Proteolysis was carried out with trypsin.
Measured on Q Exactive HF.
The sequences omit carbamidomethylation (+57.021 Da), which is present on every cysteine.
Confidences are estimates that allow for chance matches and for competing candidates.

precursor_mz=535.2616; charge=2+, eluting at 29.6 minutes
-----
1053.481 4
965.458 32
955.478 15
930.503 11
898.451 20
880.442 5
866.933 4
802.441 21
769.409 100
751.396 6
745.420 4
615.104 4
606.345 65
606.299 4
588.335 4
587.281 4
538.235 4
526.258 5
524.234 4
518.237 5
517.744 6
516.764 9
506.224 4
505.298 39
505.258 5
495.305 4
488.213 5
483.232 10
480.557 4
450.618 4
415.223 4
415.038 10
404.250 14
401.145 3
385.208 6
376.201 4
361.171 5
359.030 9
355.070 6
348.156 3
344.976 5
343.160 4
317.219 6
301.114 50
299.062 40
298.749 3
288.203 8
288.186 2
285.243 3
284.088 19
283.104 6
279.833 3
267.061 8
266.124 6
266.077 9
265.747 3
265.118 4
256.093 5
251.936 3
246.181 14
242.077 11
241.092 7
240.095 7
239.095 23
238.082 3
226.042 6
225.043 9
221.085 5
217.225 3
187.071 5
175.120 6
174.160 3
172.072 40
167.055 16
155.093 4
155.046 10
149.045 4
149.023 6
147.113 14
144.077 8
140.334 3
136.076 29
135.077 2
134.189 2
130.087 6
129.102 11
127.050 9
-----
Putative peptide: NGEYTTSAVK [99%]
Modifications: none
Precursor mass error: -0.1 ppm
Bond coverage: 9 of 9
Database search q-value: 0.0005
Marked peaks: 147.11 y1, 246.18 y2, 317.22 y3, 404.25 y4, 505.30 y5, 606.35 y6, 769.41 y7, 385.21 y7++, 898.45 y8, 955.48 y9, 172.07 b2, 301.11 b3, 129.10 y1-H2O, 130.09 y1-NH3, 588.34 y6-H2O, 751.40 y7-H2O, 376.20 y7-H2O++, 880.44 y8-H2O, 155.05 b2-NH3, 283.10 b3-H2O, 284.09 b3-NH3, 144.08 a2, 526.26 prec-H2O++, 187.07 int(GE), 265.12 int(YT), 361.17 int(TTSA), 136.08 Y immonium